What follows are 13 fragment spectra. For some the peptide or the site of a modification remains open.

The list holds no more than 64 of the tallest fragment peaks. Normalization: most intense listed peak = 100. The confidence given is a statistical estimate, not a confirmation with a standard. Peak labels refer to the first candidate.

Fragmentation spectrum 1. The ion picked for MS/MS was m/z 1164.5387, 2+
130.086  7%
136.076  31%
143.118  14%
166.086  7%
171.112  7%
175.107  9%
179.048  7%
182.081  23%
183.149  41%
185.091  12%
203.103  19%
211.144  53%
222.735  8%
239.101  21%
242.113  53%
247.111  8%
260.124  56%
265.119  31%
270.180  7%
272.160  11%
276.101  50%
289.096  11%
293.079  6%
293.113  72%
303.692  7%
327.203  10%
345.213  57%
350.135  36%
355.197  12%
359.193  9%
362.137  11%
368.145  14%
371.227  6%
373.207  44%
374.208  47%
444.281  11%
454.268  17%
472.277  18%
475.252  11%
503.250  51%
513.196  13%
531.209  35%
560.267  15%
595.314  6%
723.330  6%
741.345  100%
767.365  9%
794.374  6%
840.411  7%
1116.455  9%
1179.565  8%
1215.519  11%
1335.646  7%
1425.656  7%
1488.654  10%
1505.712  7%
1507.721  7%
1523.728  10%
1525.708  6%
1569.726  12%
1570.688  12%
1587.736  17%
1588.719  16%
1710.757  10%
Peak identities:
  136.076 Y immonium
  143.118 internal GI-28
  171.112 internal GI
  175.107 a2
  182.081 y1
  183.149 internal PI-28
  185.091 b2-18
  203.103 b2
  211.144 internal PI
  239.101 y2
  242.113 b3-18
  247.111 internal VM[Oxidation]
  260.124 b3
  265.119 internal YE-28
  270.180 internal GIV
  272.160 internal TGI
  293.113 internal YE
  345.213 a4
  350.135 y3-18
  355.197 b4-18
  362.137 internal VM[Oxidation]D
  368.145 y3
  371.227 internal TGIV
  373.207 b4
  374.208 internal PIY
  444.281 a5
  454.268 b5-18
  472.277 b5
  503.250 internal PIYE
  513.196 y4-18
  531.209 y4
  560.267 internal PIYEG
  723.330 y6-18
  741.345 y6
  794.374 b16^2+
  840.411 y7
  1179.565 y10
  1335.646 y12
  1488.654 b15
  1507.721 y14
  1523.728 b16-64
  1569.726 b16-18
  1587.736 b16
Candidate sequences:
- TTGIVM[Oxidation]DSGDGVTHTVPIYEGY (99%)
PTMs: oxidation on M6 | Elemental formula: C101H154N24O37S | Precursor mass error: +0.0 ppm | Explained intensity: 82% | Cleavages seen: 13 of 21 | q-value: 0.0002 | Measured neutral mass: 2327.063 Da

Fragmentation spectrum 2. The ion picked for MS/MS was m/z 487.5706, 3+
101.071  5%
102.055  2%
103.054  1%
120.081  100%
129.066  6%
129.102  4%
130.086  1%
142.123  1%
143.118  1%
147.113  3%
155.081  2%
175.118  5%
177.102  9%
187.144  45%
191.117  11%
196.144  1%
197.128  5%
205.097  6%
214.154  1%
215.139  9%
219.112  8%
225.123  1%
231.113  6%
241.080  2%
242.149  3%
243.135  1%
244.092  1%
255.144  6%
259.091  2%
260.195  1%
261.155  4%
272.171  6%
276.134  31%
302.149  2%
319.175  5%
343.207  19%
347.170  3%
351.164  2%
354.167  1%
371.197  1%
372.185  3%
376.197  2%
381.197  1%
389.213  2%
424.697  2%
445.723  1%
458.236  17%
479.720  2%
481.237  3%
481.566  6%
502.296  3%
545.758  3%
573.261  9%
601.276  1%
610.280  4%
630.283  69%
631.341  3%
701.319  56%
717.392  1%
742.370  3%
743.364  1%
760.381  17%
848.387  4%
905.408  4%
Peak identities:
  101.071 a1
  102.055 E immonium
  214.154 a2
  225.123 b2-17
  242.149 b2
  343.207 a3
  354.167 b3-17
  371.197 b3
  372.185 y6-18^2+
  381.197 y6^2+
  445.723 y7^2+
  481.237 y8^2+
  481.566 precursor-18^3+
  545.758 y9^2+
  601.276 y10-18^2+
  610.280 y10^2+
  743.364 y6-18
Candidate sequences:
- QLEEAEEESQRI (25%)
- something else (75%)
Measured neutral mass: 1459.690 Da

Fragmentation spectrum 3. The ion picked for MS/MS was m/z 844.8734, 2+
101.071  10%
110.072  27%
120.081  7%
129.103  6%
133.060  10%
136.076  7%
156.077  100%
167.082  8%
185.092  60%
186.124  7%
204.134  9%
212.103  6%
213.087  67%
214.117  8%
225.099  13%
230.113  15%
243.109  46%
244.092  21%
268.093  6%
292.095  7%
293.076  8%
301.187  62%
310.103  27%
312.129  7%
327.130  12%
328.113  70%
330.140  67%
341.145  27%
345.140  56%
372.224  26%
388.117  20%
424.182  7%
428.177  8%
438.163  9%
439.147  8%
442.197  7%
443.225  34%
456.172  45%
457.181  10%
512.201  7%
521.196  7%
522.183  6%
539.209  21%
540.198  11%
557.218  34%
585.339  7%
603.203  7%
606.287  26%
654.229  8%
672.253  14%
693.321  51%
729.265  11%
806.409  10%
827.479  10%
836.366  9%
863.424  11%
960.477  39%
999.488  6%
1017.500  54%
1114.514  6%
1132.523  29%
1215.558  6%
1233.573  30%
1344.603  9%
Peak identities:
  101.071 Q immonium
  110.072 H immonium
  136.076 Y immonium
  156.077 y1
  185.092 a2
  212.103 internal GPG
  213.087 b2
  225.099 y2-18
  230.113 internal QT
  243.109 y2
  244.092 internal DQ
  310.103 b3-18
  312.129 y3-18
  327.130 internal DGPG
  328.113 b3
  330.140 y3
  341.145 internal PDQ
  345.140 internal DQT
  428.177 a4
  438.163 b4-18
  439.147 b4-17
  443.225 y4
  456.172 b4
  539.209 b5-18
  540.198 b5-17
  557.218 b5
  606.287 y5
  672.253 b6
  693.321 y6
  729.265 b7
  806.409 y7
  836.366 precursor-17^2+
  863.424 y8
  960.477 y9
  999.488 y10-18
  1017.500 y10
  1114.514 y11-18
  1132.523 y11
  1215.558 y12-18
  1233.573 y12
  1344.603 y13-17
Candidate sequences:
- DPDQTDGPGLSYLSSH (99%)
PTMs: none | Elemental formula: C71H105N19O29 | Precursor mass error: -0.2 ppm | Explained intensity: 81% | Cleavages seen: 14 of 15 | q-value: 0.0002 | Organism: Bos taurus | Measured neutral mass: 1687.732 Da

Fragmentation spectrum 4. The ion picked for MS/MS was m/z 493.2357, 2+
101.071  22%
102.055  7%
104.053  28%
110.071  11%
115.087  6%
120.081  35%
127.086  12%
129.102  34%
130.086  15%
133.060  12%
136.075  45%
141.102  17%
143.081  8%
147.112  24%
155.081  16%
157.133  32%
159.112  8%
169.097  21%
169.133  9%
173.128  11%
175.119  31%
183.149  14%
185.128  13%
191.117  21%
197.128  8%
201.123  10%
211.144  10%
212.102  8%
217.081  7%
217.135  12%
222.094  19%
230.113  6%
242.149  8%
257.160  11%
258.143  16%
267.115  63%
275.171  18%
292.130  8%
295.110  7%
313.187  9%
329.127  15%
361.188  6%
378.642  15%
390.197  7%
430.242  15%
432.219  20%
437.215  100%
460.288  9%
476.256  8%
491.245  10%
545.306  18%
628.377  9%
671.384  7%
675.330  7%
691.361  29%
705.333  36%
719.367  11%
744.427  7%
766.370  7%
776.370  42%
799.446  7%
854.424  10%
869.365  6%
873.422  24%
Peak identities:
  101.071 Q immonium
  104.053 M immonium
  129.102 y1-18
  130.086 y1-17
  136.075 Y immonium
  147.112 y1
  257.160 y2-18
  258.143 y2-17
  267.115 a2
  275.171 y2
  295.110 b2
  390.197 y3
  491.245 y4
  691.361 y6
  854.424 y7
Candidate sequences:
- MYSLTDQK (99%)
PTMs: none | Elemental formula: C42H68N10O15S | Precursor mass error: -1.8 ppm | Explained intensity: 31% | Cleavages seen: 6 of 7 | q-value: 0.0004 | Organism: Homo sapiens | Measured neutral mass: 984.457 Da

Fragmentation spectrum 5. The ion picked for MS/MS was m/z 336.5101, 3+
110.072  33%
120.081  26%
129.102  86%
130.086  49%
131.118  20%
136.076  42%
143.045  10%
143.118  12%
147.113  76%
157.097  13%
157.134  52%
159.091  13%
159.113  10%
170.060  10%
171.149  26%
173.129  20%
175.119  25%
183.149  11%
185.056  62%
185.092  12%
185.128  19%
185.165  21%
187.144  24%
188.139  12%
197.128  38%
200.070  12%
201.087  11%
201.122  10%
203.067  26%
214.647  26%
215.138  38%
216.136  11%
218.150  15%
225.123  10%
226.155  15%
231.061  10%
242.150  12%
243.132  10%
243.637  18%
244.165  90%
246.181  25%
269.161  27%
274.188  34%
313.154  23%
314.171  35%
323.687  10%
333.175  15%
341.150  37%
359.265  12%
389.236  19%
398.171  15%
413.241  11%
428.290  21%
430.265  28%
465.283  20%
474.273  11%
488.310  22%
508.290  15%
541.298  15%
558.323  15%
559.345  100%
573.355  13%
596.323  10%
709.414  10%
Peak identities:
  110.072 H immonium
  203.067 a2
  231.061 b2
  269.161 y2
  389.236 y7^2+
  465.283 y4
Candidate sequences:
- DDPSKPVHL (30%)
- something else (70%)
Measured neutral mass: 1006.508 Da

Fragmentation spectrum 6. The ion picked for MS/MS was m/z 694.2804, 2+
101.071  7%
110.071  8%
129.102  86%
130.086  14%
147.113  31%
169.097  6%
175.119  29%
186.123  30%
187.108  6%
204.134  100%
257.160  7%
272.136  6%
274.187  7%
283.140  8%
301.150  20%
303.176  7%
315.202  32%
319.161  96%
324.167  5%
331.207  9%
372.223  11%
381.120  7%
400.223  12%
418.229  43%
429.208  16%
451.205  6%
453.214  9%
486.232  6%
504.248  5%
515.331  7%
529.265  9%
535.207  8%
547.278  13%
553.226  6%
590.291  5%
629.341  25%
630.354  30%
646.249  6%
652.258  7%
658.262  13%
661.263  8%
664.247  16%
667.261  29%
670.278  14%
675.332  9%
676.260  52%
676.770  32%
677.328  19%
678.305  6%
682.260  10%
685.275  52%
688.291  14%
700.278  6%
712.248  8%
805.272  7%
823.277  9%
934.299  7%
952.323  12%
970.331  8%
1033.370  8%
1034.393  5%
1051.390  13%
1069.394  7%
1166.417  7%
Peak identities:
  129.102 y1-18
  130.086 y1-17
  147.113 y1
  169.097 b2-17
  186.123 b2
  187.108 y2-17
  204.134 y2
  257.160 b3
  301.150 y3-18
  319.161 y3
  400.223 y4-18
  418.229 y4
  429.208 b5
  486.232 b6
  529.265 y5-18
  535.207 b11^2+
  547.278 y5
  670.278 b8-18
  682.260 y6-18
  685.275 precursor-18^2+
  688.291 b8
  700.278 y6
  823.277 b9-18
  952.323 b10-18
  970.331 b10
  1051.390 b11-18
  1069.394 b11
  1166.417 b12-18
Candidate sequences:
- KGAGDGSDEEVDGK + an aluminium ion in place of three protons (+23.958 Da) (site open) (90%)
Organism: Homo sapiens | Measured neutral mass: 1386.546 Da

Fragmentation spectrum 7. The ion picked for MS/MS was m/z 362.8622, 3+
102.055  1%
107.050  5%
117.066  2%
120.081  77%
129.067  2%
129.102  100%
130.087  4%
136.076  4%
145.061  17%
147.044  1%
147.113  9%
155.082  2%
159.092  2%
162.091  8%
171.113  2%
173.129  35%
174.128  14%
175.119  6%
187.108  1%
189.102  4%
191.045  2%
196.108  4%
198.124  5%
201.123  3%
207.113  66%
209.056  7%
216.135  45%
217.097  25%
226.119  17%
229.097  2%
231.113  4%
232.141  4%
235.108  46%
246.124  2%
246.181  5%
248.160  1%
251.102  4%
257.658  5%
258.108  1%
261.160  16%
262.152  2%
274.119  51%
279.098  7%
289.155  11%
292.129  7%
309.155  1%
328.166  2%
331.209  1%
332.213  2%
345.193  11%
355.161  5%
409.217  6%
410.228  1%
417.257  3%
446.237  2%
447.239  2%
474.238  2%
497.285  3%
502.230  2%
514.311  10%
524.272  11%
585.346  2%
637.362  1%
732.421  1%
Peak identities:
  102.055 E immonium
  120.081 F immonium
  155.082 b2
  175.119 y1
  198.124 a3
  226.119 b3
  257.658 y4^2+
  355.161 b4
  417.257 y3
  474.238 a5
  497.285 y4-17
  502.230 b5
  514.311 y4
  585.346 y5
  732.421 y6
Candidate sequences:
- PGAEFAPNKR (85%)
- something else (15%)
PTMs: none | Elemental formula: C48H75N15O14 | Precursor mass error: +2.7 ppm | Explained intensity: 20% | Cleavages seen: 7 of 9 | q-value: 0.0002 | Organism: Homo sapiens | Measured neutral mass: 1085.565 Da

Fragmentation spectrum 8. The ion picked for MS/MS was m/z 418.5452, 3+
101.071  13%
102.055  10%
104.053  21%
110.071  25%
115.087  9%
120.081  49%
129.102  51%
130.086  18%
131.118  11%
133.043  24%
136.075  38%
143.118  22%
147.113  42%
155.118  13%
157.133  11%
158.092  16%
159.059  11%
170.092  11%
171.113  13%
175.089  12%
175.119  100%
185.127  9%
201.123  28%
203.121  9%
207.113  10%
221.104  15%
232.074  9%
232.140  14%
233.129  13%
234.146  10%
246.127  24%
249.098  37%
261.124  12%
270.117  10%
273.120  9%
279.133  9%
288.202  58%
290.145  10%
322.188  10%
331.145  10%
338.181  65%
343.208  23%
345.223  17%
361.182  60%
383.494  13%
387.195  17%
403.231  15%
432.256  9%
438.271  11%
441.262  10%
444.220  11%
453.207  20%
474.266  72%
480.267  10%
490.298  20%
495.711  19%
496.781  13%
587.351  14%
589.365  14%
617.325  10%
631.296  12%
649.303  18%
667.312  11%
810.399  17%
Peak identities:
  110.071 H immonium
  133.043 C(cam) immonium
  143.118 a2
  158.092 y1-17
  171.113 b2
  175.119 y1
  331.145 b3
  343.208 y3
  480.267 y4
  810.399 y7
Candidate sequences:
- VAC[Carbamidomethyl]IGAW[Oxidation]HPAR (70%)
- something else (30%)
Measured neutral mass: 1252.614 Da

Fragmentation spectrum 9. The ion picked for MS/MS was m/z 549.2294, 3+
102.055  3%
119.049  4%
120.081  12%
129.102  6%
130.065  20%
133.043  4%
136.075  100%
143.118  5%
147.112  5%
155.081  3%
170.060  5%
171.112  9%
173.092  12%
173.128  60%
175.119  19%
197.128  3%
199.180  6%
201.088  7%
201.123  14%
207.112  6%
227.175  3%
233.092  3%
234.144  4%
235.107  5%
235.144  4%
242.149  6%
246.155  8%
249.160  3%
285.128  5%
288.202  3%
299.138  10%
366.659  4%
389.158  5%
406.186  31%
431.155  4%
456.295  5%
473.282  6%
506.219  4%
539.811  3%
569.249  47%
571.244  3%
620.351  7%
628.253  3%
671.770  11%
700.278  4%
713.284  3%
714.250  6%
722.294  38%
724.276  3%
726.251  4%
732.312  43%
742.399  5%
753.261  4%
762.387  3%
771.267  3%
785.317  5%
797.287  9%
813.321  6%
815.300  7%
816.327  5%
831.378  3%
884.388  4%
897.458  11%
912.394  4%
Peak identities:
  133.043 C(cam) immonium
  136.075 Y immonium
  143.118 internal AV-28
  171.112 internal AV
  173.128 a2
  175.119 y1
  201.123 b2
  246.155 y2
  285.128 y4^2+
  366.659 y5^2+
  389.158 y3-17
  406.186 y3
  569.249 y4
  726.251 b7-18
  732.312 y5
  797.287 b8-18
  815.300 b8
  831.378 y6
Candidate sequences:
- SLTSEDSAVYYC[Carbamidomethyl]AR plus an aluminium ion in place of three protons (+23.958 Da), site not determined (90%)
Measured neutral mass: 1644.666 Da

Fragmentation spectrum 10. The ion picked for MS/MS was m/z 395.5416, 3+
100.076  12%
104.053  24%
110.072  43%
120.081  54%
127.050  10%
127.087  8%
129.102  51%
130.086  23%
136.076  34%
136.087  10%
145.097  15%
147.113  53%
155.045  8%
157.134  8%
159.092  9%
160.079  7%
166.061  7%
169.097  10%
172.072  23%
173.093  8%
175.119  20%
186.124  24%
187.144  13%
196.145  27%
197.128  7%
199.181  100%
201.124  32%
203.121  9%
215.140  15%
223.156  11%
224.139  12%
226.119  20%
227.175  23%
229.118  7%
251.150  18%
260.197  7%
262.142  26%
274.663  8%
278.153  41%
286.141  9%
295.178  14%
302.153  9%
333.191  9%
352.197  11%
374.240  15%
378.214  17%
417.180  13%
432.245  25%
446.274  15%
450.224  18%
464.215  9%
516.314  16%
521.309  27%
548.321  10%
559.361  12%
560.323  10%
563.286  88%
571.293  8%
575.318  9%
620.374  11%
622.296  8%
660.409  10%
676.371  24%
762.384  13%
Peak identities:
  104.053 M immonium
  110.072 H immonium
  129.102 y1-18
  130.086 y1-17
  145.097 a2
  147.113 y1
  173.093 b2
  278.153 y2
  286.141 internal VAD
  352.197 b7-18^2+
  417.180 internal VADM
  450.224 y8^2+
  464.215 y4
  563.286 y5
  762.384 y7
Candidate sequences:
- ATLHAQVADMK (99%)
PTMs: none | Elemental formula: C50H85N15O16S | Precursor mass error: +0.9 ppm | Explained intensity: 34% | Cleavages seen: 7 of 10 | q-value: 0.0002 | Organism: Homo sapiens | Measured neutral mass: 1183.603 Da

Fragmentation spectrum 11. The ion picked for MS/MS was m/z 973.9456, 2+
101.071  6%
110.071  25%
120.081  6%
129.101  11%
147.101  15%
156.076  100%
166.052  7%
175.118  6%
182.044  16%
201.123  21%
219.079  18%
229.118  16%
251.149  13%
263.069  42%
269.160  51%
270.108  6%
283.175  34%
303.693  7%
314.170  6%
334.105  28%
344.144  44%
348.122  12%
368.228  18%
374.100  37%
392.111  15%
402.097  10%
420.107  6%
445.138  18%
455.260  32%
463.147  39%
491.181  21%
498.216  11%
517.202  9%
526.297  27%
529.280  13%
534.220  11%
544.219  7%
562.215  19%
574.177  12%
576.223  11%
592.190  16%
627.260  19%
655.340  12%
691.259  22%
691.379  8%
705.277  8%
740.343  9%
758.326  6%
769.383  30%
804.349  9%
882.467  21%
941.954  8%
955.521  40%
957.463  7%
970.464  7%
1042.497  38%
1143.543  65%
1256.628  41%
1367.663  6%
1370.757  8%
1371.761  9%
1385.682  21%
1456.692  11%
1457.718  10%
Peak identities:
  110.071 H immonium
  156.076 y1
  201.123 a2
  219.079 internal M[Oxidation]A
  229.118 b2
  251.149 y2-18
  263.069 internal DM[Oxidation]
  269.160 y2
  314.170 internal AEL
  334.105 internal DM[Oxidation]A
  344.144 b3
  348.122 internal M[Oxidation]AE
  368.228 y3
  374.100 internal EDM[Oxidation]-18
  392.111 internal EDM[Oxidation]
  455.260 y4
  463.147 internal EDM[Oxidation]A
  491.181 b4
  498.216 b5-64
  526.297 y5
  534.220 a5
  562.215 b5
  627.260 b6-64
  655.340 y6
  691.259 b6
  740.343 b7-64
  769.383 y7
  804.349 b7
  882.467 y8
  1042.497 y9
  1143.543 y10
  1256.628 y11
  1367.663 y12-18
  1385.682 y12
Candidate sequences:
- VEDM[Oxidation]AELTC[Carbamidomethyl]LNEASVLH (99%)
PTMs: oxidation on M4 and carbamidomethylation on C9 | Elemental formula: C80H131N21O31S2 | Precursor mass error: +0.3 ppm | Explained intensity: 73% | Cleavages seen: 15 of 16 | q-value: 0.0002 | Measured neutral mass: 1945.877 Da

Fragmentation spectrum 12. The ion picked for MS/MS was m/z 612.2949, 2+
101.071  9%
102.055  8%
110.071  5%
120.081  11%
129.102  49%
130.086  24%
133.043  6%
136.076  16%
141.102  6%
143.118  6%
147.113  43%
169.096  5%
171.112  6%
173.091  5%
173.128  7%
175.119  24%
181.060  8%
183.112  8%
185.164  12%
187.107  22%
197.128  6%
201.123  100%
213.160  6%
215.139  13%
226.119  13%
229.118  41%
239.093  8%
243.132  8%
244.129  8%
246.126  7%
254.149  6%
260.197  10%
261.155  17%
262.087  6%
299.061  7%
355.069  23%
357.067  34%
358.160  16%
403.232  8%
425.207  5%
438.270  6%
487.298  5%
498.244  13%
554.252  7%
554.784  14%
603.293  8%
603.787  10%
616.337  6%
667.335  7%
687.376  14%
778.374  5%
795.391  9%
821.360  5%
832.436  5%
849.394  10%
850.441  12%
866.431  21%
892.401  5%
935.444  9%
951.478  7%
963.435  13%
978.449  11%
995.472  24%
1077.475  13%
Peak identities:
  101.071 Q immonium
  102.055 E immonium
  129.102 y1-18
  130.086 y1-17
  147.113 y1
  201.123 a2
  215.139 internal LE-28
  229.118 b2
  243.132 internal LE
  244.129 y2-17
  261.155 y2
  358.160 b3
  403.232 y4
  425.207 y8-17^2+
  498.244 y9^2+
  554.252 y5
  554.784 y10^2+
  603.293 precursor-18^2+
  603.787 precursor-17^2+
  667.335 y6
  778.374 y7-17
  795.391 y7
  821.360 b7
  866.431 y8
  892.401 b8
  935.444 a9
  963.435 b9
  978.449 y9-17
  995.472 y9
  1077.475 b10
Candidate sequences:
- DLEAQIEAANK, carrying a sodium ion in place of a proton (+21.982 Da) at an undetermined site (90%)
Organism: Homo sapiens | Measured neutral mass: 1222.575 Da

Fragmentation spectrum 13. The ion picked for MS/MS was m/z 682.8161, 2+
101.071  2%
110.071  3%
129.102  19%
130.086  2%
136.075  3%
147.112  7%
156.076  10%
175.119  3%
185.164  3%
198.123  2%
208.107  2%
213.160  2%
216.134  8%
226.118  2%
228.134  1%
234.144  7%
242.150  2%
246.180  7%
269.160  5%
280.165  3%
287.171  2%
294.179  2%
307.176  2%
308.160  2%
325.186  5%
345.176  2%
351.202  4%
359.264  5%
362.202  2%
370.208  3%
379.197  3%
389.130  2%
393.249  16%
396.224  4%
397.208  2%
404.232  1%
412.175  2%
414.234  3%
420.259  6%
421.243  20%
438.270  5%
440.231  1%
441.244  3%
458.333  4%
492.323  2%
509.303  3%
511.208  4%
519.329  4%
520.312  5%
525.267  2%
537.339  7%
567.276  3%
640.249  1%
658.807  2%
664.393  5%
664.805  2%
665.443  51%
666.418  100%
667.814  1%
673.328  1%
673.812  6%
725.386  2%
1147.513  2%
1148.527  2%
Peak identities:
  101.071 Q immonium
  129.102 y1-18
  130.086 y1-17
  136.075 Y immonium
  147.112 y1
  198.123 b2-18
  216.134 b2
  234.144 y2
  269.160 b3-18
  287.171 b3
  345.176 y3-17
  362.202 y3
  412.175 b8-17^2+
  511.208 b5
  525.267 y4
  640.249 b6
  673.812 precursor-18^2+
  725.386 y6
Candidate sequences:
- SKAEAESLYQSK + an aluminium ion in place of three protons (+23.958 Da) (site open) (40%)
- something else (60%)
Measured neutral mass: 1363.618 Da

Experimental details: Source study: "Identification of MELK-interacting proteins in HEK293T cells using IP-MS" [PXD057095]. The material is from Homo sapiens. Sample details: strain: HEK293T; material: cell lysate; extract: anti-FLAG immunoprecipitate, 3×FLAG peptide eluate; time: 48 h after transfection. Proteins were cut into peptides with trypsin. Fragmentation was carried out by HCD, with Q Exactive HF as the instrument.